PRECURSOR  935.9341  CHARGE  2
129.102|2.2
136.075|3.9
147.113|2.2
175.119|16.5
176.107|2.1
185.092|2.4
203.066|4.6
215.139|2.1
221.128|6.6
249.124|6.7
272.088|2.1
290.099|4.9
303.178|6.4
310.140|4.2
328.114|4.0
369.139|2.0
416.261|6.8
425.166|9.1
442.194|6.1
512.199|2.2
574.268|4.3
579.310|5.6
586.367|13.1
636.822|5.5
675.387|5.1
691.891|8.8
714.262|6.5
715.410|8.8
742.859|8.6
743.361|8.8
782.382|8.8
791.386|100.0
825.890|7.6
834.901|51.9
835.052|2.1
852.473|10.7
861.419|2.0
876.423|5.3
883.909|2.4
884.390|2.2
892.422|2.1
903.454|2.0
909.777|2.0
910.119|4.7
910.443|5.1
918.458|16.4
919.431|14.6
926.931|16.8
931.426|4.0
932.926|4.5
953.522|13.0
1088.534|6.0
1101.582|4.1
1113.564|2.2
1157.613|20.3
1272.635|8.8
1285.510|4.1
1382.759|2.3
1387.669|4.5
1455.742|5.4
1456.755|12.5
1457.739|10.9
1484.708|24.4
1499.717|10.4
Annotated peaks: {"y1": 175.119, "y2": 303.178, "y3": 416.261, "y5": 586.367, "y6": 715.410, "y7": 852.473, "y8": 953.522, "y10": 1157.613, "y10++": 579.310, "y11": 1272.635, "y11++": 636.822, "y12": 1387.669, "y13": 1484.708, "y13++": 742.859, "y14++": 791.386, "y15++": 834.901, "y16++": 892.422, "b2": 203.066, "b3": 290.099, "b7": 714.262, "b12": 1285.510, "y14-H2O++": 782.382, "y15-H2O++": 825.890, "y16-NH3++": 883.909, "b3-H2O": 272.088, "b4-H2O": 369.139, "prec-H2O++": 926.931, "SP internal": 185.092, "FT-CO internal": 221.128, "FT internal": 249.124, "PPD internal": 310.140, "PDD internal": 328.114, "PPDD internal": 425.166, "y13++ isotope": 743.361}
Ranked matches: {"SDSPPDDGFTHEGLLQR": 0.99}
Mods: none
Mass error: +2.3 ppm
Cleavages seen: 14 of 16
Measured neutral mass: 1869.854 Da
Residues whose order the peaks leave open: G8-F9, G13-L14

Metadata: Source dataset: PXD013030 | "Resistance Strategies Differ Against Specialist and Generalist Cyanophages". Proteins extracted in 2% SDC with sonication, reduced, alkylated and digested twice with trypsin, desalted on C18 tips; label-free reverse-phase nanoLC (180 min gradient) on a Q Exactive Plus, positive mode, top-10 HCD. Experimental condition: organism: Synechococcus; treatment: uninfected. The peptides result from digestion with trypsin. Fragmented using HCD.